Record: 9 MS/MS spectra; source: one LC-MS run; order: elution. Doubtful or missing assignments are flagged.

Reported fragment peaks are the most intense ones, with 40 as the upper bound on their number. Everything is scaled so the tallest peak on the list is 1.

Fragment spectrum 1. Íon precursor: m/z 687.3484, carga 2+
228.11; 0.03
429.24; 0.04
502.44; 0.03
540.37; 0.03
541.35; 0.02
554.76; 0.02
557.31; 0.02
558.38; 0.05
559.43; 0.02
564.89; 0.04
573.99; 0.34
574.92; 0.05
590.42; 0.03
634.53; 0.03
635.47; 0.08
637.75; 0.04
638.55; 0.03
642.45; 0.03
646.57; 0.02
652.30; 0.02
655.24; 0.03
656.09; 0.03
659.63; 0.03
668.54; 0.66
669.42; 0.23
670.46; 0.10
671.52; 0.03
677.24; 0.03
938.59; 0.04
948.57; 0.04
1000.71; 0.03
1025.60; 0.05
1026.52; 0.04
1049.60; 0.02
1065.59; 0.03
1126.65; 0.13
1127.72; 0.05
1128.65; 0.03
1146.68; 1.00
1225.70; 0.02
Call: VKPTNEDSEGGIK - 99%
Intensity explained: 43%
Bonds covered: 6 of 12
Source protein: Large ribosomal subunit protein uL24 (rplX, Q6MSN6)
Order taken from the database: V1-K2, E6-D7, S8-E9, G10-K13
Interpreted peaks: 1146.68 y_11, 573.99 y_11++, 948.57 y_9, 228.11 b_2, 540.37 b_5, 1000.71 b_9, 590.42 y_6, 652.30 b_6-NH3, 1049.60 y_10

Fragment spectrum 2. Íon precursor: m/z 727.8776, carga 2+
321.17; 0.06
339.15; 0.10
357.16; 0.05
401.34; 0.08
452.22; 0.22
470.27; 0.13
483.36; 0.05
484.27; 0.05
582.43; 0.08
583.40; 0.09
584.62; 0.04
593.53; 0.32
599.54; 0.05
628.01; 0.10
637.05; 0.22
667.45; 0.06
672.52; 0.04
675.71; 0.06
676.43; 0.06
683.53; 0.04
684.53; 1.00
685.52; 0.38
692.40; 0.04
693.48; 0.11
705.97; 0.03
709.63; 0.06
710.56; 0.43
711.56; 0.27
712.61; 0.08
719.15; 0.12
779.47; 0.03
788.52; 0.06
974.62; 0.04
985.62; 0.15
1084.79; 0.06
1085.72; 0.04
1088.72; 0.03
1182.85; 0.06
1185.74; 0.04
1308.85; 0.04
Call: ASVIVH(cam)DGETIEK - 55%; else ASVIVHD(cam)GETIEK - 15%
The peaks do not settle the modification site.
Interpreted peaks for the leading candidate: 452.22 b_5-H2O, 985.62 y_8, 470.27 b_5, 719.15 p-H2O++, 339.15 y_6++, 676.43 y_6, 1084.79 y_9, 599.54 y_10++, 1308.85 b_12, 1085.72 y_9 iso1, 692.40 y_12++, 779.47 b_7

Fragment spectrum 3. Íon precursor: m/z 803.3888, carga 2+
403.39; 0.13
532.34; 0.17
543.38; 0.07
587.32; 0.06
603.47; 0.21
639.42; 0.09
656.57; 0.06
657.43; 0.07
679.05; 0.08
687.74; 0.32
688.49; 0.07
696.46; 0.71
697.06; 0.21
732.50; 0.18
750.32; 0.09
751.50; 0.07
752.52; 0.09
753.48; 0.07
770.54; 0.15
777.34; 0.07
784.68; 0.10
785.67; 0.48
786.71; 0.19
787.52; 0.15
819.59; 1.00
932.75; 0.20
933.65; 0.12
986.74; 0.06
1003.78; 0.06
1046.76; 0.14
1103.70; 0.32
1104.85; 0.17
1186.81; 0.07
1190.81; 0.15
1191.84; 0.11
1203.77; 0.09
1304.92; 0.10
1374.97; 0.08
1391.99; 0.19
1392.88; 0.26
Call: TISNSGNLSEAEVER - 99%
Intensity explained: 69%
Bonds covered: 11 of 14
Source protein: Chaperone protein DnaK (dnaK, Q6MT06)
Order taken from the database: T1-I2, V13-R15
Interpreted peaks: 819.59 y_7, 696.46 y_13++, 687.74 y_13-H2O++, 1103.70 y_10, 603.47 y_5, 932.75 y_8, 1391.99 y_13, 732.50 y_6, 532.34 y_4, 1104.85 y_10 iso1, 1190.81 y_11, 770.54 b_8-NH3, 1046.76 y_9, 403.39 y_3, 933.65 y_8 iso1, 1191.84 y_11 iso1, 1304.92 y_12, 1203.77 b_12, 1186.81 b_12-NH3, 657.43 b_7-NH3, 543.38 b_6-NH3, 986.74 b_10-NH3, 1003.78 b_10, 656.57 b_7-H2O

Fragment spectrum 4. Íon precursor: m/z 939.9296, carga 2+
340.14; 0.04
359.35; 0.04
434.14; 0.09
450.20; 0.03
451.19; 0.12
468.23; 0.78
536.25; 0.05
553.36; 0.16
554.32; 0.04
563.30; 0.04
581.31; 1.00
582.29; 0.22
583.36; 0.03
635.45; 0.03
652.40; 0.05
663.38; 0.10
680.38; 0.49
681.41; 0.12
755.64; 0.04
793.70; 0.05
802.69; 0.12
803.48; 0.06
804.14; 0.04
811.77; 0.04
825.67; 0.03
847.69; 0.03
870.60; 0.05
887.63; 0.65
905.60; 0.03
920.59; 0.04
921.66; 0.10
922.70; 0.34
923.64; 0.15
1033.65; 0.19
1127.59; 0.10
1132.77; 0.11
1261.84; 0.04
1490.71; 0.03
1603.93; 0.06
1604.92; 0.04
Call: WSSEQEVYDTHQIEK - 90%
Intensity explained: 12%
Bonds covered: 7 of 14
Source protein: Arginine--tRNA ligase (argS, Q6MT14)
Order taken from the database: W1-Q5, T10-Q12, E14-K15
Interpreted peaks: 1033.65 y_8, 802.69 b_13++, 1132.77 y_9, 1603.93 b_13, 870.60 y_7, 755.64 y_6, 1261.84 y_10, 1604.92 b_13 iso1, 1490.71 b_12

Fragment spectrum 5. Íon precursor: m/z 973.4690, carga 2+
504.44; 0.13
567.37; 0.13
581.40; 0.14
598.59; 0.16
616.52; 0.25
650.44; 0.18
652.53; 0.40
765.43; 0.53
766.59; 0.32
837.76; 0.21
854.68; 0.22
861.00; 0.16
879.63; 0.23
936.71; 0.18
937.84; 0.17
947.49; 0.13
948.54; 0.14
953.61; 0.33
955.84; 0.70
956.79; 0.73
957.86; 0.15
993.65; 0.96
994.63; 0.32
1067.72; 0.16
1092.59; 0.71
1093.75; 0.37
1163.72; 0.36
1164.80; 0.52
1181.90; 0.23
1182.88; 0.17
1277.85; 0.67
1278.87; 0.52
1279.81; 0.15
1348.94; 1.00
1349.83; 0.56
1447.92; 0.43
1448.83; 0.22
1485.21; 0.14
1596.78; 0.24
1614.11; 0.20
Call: LLNSAVANAVNNN(deam)GMEADK - 90%; else LLNSAVANAVNN(deam)NGMEADK - 5%
The peaks do not settle the modification site.
Intensity explained: 77%
Bonds covered: 11 of 18
Source protein: Large ribosomal subunit protein uL22 (rplV, Q6MSN0)
Order taken from the database: L1-A5, G14-M15, A17-K19
Interpreted peaks for the leading candidate: 1348.94 y_13, 993.65 y_9, 1092.59 y_10, 1277.85 y_12, 1349.83 y_13 iso1, 765.43 y_7, 1164.80 b_12-NH3, 1278.87 y_12 iso1, 1447.92 y_14, 652.53 b_7-NH3, 1093.75 y_10 iso1, 1163.72 y_11, 953.61 b_10, 766.59 y_7 iso1, 994.63 y_9 iso1, 879.63 y_8, 1181.90 b_12, 854.68 b_9, 1448.83 y_14 iso1, 837.76 b_9-NH3, 1614.11 b_16, 650.44 y_6, 936.71 b_10-NH3, 1182.88 b_12 iso1, 1067.72 b_11, 598.59 b_6, 581.40 b_6-NH3, 1485.21 b_15

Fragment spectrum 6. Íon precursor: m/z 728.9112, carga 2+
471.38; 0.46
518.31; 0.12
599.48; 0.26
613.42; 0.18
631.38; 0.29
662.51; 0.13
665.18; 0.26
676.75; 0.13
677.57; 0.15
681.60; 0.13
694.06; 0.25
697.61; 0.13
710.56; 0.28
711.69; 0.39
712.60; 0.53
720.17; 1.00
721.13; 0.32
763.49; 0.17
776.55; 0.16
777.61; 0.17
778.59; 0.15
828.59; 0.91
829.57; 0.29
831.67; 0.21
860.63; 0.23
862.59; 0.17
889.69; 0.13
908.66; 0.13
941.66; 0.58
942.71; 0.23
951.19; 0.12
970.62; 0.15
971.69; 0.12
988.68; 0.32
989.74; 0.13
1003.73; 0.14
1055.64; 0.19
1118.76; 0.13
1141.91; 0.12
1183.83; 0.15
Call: KPIDNLGPINFTK - 70%
Interpreted peaks: 720.17 p-H2O++, 665.18 y_12++, 776.55 y_7, 1003.73 y_9, 1118.76 y_10, 889.69 y_8

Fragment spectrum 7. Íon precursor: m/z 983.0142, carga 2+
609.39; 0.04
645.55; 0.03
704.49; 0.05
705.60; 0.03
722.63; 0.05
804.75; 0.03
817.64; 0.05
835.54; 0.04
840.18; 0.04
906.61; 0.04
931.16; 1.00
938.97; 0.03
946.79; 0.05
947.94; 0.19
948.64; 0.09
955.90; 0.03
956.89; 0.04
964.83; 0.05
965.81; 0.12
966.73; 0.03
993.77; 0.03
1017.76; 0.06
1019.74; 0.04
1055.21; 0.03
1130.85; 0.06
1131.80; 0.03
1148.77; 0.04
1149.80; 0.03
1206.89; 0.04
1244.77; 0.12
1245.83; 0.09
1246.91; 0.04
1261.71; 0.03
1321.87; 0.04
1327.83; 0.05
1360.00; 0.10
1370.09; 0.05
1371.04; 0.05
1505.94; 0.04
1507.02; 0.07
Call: PFITHYNVLNTDVYLR - 75%
Interpreted peaks: 1507.02 y_12, 1370.09 y_11, 1371.04 y_11 iso1, 1206.89 y_10, 804.75 y_13++, 993.77 y_8

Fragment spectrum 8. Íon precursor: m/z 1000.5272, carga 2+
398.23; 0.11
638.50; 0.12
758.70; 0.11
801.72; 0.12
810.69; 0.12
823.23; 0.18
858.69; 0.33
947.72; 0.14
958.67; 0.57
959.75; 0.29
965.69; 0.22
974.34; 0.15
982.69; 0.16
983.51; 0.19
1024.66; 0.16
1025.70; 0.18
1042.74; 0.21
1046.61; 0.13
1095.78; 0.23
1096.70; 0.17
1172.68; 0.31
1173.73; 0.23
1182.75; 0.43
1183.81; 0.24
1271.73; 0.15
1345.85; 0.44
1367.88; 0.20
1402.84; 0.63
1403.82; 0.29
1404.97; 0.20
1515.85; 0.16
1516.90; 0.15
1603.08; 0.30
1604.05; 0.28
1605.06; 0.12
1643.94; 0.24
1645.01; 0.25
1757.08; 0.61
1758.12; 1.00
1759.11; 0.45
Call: (cam)-LNLSLGYSHPVEFEIPK - 45%
Interpreted peaks: 1402.84 y_12, 1757.08 b_15, 958.67 y_8, 1345.85 y_11, 1182.75 y_10, 858.69 y_15++, 1603.08 y_14, 959.75 y_8 iso1, 1403.82 y_12 iso1, 1604.05 y_14 iso1, 1645.01 b_14 iso1, 1643.94 b_14, 1183.81 y_10 iso1, 1095.78 y_9, 1042.74 b_9, 1367.88 b_12, 1025.70 b_9-NH3, 1096.70 y_9 iso1, 1515.85 y_13, 1024.66 b_9-H2O, 1516.90 y_13 iso1, 801.72 b_7-NH3, 638.50 b_6-NH3, 758.70 y_13++

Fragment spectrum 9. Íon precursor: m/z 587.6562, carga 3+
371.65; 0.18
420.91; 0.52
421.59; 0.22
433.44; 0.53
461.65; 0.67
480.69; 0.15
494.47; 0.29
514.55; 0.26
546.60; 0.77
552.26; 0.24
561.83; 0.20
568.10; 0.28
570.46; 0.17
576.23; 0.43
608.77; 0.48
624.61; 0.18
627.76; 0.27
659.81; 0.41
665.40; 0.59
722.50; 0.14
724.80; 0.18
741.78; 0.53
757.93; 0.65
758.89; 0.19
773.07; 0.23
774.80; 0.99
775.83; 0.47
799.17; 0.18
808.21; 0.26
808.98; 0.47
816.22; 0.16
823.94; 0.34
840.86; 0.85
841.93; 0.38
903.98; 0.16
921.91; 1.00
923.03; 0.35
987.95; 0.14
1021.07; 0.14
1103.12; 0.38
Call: ISANQLNVFDLLNATK - 99%
Intensity explained: 69%
Bonds covered: 9 of 15
Source protein: Large ribosomal subunit protein uL4 (rplD, P61065)
Order taken from the database: I1-Q5, N13-T15
Interpreted peaks: 921.91 y_8, 774.80 y_7, 840.86 b_8, 546.60 y_5, 461.65 y_8++, 741.78 b_7, 433.44 y_4, 420.91 b_8++, 608.77 b_11++, 775.83 y_7 iso1, 659.81 y_6, 841.93 b_8 iso1, 923.03 y_8 iso1, 494.47 b_9++, 568.10 y_10++, 627.76 b_6, 808.21 b_15++, 514.55 b_5, 552.26 b_10++, 624.61 y_11++, 724.80 b_7-NH3, 371.65 b_7++, 1021.07 y_9, 987.95 b_9

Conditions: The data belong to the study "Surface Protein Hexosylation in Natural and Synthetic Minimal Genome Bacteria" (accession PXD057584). Species in the dataset: Mycoplasmoides genitalium G37 and Mycoplasma mycoides subsp. capri str. GM12. The study tests whether the surface protein hexosylation system, which uses hexoses cleaved from exogenous oligosaccharides, is conserved in minimal-genome mycoplasmas, including the synthetic minimal bacterium JCVI-Syn3A. Membrane-enriched proteins were digested and analysed by LC-MS/MS to find hexosylated peptides and sites. Stationary-phase cells grown in SP4 with maltose, PBS-washed, osmotically lysed, membranes pelleted at 36,000 x g; Rapigest, reduction/alkylation, trypsin/Lys-C digest, C18 cleanup; nanoLC C18 on Orbitrap Velos Pro, top-18 CID DDA. Conditions of this sample: strain: JCVI-Syn3A; material: membrane-enriched cell fraction; genotype: synthetic minimal genome; medium: SP4 medium with 3 mg/mL maltose; time: stationary phase; extract: trypsin/Lys-C digest, C18 cleanup. Digested with trypsin. Run on LTQ Orbitrap Velos Pro. Expect fragment mass errors of up to 0.5 m/z.